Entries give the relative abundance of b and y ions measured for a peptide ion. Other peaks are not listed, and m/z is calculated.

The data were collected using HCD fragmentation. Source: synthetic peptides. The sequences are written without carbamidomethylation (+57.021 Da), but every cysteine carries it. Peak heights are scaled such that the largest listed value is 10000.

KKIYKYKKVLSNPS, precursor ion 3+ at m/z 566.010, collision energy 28
<peaks>
106.050 33 y1
129.102 1348 b2²⁺
203.103 8979 y2
257.197 409 b2
317.146 201 y3
331.223 74 b5²⁺
370.281 229 b3
404.178 94 y4
412.755 119 b6²⁺
476.803 254 b7²⁺
518.295 171 y9²⁺
533.345 220 b4
540.850 107 b8²⁺
590.384 395 b9²⁺
646.926 641 b10²⁺
661.440 239 b5
663.874 146 y11²⁺
690.442 847 b11²⁺
720.417 929 y12²⁺
744.425 127 y7
747.464 10000 b12²⁺
784.464 1638 y13²⁺
824.503 145 b6
</peaks>

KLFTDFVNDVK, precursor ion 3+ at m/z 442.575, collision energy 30
<peaks>
147.113 3828 y1
238.129 161 y4²⁺
242.186 1277 b2
246.181 5493 y2
361.208 1530 y3
389.255 1381 b3
475.251 10000 y4
490.302 769 b4
574.320 5869 y5
605.329 7476 b5
721.388 1548 y6
752.398 4590 b6
851.466 200 b7
</peaks>

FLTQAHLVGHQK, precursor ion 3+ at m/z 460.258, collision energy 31
<peaks>
147.113 2642 y1
261.160 1415 b2
275.171 721 y2
409.735 703 y7²⁺
445.254 870 y8²⁺
469.252 1467 y4
509.283 837 y9²⁺
559.807 10000 y10²⁺
568.320 1809 y5
616.349 3135 y11²⁺
681.404 1384 y6
818.463 1171 y7
889.500 1100 y8
</peaks>

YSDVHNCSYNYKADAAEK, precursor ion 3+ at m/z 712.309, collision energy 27
<peaks>
147.113 2788 y1
251.103 1512 b2
276.155 780 y2
366.130 3623 b3
366.698 417 y7²⁺
418.230 2732 y4
448.230 928 y8²⁺
465.198 626 b4
505.251 832 y9²⁺
533.257 1011 y5
586.783 986 y10²⁺
602.257 2266 b5
604.294 3733 y6
620.738 789 b10²⁺
630.299 1018 y11²⁺
710.314 1229 y12²⁺
716.300 891 b6
732.389 2615 y7
767.336 5972 y13²⁺
801.836 407 b13²⁺
835.865 10000 y14²⁺
859.349 2307 b14²⁺
876.331 654 b7
885.399 1302 y15²⁺
895.452 1672 y8
930.386 1343 b16²⁺
942.913 2495 y16²⁺
963.362 1107 b8
986.429 2347 y17²⁺
994.908 2421 b17²⁺
1009.495 541 y9
1126.426 901 b9
1240.469 1473 b10
1259.590 419 y11
1403.532 1175 b11
</peaks>

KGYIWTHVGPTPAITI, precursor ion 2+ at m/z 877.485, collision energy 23
<peaks>
132.102 39 y1
186.124 76 b2
233.150 754 y2
346.234 151 y3
349.187 183 b3
462.271 582 b4
514.324 2040 y5
521.777 45 b9²⁺
620.827 500 b11²⁺
648.350 328 b5
669.354 98 b12²⁺
704.872 4814 b13²⁺
712.424 293 y7
749.398 275 b6
761.414 10000 b14²⁺
769.445 964 y8
811.938 4236 b15²⁺
813.438 98 y15²⁺
886.457 437 b7
985.525 1125 b8
1005.573 276 y10
1042.547 275 b9
1106.620 247 y11
1139.600 59 b10
1240.647 989 b11
1292.700 316 y12
1408.737 96 b13
1521.821 61 b14
</peaks>